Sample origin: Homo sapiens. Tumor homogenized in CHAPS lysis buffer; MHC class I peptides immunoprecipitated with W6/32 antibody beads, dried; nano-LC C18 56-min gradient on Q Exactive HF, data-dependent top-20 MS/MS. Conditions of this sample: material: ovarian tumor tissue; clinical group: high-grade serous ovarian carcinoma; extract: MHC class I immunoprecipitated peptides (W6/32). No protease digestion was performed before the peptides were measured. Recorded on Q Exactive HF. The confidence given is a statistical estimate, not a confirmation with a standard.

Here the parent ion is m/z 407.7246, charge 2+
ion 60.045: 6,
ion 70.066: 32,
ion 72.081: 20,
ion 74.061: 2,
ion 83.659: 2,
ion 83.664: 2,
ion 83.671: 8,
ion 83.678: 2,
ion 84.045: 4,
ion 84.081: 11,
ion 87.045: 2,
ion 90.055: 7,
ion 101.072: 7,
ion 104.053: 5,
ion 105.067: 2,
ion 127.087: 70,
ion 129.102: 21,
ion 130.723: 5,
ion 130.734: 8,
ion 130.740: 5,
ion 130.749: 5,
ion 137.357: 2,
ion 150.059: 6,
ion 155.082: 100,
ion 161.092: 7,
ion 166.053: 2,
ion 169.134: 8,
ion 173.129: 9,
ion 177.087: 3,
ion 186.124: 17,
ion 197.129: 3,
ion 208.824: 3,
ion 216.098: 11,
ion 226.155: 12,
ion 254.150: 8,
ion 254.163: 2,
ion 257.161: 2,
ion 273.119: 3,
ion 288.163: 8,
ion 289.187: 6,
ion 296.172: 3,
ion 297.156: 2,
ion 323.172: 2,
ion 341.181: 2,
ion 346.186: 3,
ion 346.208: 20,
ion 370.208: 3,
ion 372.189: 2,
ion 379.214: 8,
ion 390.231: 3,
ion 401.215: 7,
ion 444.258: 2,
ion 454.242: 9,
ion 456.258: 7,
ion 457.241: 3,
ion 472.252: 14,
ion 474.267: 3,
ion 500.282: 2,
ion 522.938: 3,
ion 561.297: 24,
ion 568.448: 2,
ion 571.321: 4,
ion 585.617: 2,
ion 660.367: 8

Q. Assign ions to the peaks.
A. 90.055 y1+ +A, 161.092 y2+ +A, 289.187 y3+ +K, 346.208 y4+ +G, 474.267 y5+ +Q, 561.297 y6+ +S, 660.367 y7+ +V, 379.214 y8++ +P, 155.082 b2+ +GP, 254.150 b3+ +V, 341.181 b4+ +S, 457.241 y5-NH3+, 370.208 y8-H2O++, 323.172 b4-H2O+, 127.087 a2+, 226.155 a3+, 169.134 int. PV-CO, 186.124 int. GK, 197.129 int. PV, 216.098 int. SQ, 257.161 int. GKA, 273.119 int. SQG, 372.189 int. VSQG, 401.215 int. SQGK, 60.045 S immonium, 70.066 P immonium, 72.081 V immonium, 84.045 Q-NH3 immonium, 84.081 K-NH3 immonium, 101.072 Q immonium

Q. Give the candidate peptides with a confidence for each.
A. GPVSQGKAA (prob. 99%)

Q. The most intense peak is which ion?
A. What appears at m/z 155.082 is b2+, namely the first 2 residues (GP), charge 1+.